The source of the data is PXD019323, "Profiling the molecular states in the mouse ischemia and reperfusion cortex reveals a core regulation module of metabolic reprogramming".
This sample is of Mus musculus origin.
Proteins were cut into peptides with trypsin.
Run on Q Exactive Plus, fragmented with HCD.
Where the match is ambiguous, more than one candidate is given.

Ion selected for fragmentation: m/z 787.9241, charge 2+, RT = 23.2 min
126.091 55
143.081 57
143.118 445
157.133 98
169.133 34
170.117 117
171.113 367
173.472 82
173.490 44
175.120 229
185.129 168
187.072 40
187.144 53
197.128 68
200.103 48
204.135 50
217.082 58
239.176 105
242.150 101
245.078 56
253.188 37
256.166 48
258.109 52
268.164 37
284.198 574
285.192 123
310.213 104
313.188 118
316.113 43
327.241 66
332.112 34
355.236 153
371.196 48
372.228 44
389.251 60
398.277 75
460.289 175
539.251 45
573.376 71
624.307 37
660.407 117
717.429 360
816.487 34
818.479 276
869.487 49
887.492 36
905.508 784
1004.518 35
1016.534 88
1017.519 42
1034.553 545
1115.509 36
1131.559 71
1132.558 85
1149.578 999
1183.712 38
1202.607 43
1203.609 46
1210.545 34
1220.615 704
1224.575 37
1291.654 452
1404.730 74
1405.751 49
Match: GILAADESTGSIAK[hydroxyisobutyryl]R, 0.90
Chemical formula: C66H115N19O25; Theoretical neutral mass: 1573.8311 Da; Mass error: +1.6 ppm; Intensity explained: 82%; Cleavages seen: 13 of 14; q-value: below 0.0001; Observed mass: 1573.834 Da; Stretches of unproven order: G1-I2
Annotation:
* 175.12 = y1
* 389.25 = y2
* 460.29 = y3
* 573.38 = y4
* 660.41 = y5
* 717.43 = y6
* 818.48 = y7
* 905.51 = y8
* 1034.55 = y9
* 1149.58 = y10
* 1220.62 = y11
* 1291.65 = y12
* 1404.73 = y13
* 171.11 = b2
* 284.20 = b3
* 355.24 = b4
* 372.23 = y2-NH3
* 887.49 = y8-H2O
* 1016.53 = y9-H2O
* 1017.52 = y9-NH3
* 1131.56 = y10-H2O
* 1132.56 = y10-NH3
* 1202.61 = y11-H2O
* 143.12 = a2
* 327.24 = a4
* 143.08 = int. AA
* 157.13 = int. LA-CO
* 185.13 = int. LA
* 187.07 = int. AD
* 217.08 = int. ES
* 245.08 = int. DE
* 256.17 = int. LAA
* 258.11 = int. AAD
* 316.11 = int. ADE
* 332.11 = int. DES
* 371.20 = int. LAAD
* 1203.61 = y11-H2O iso1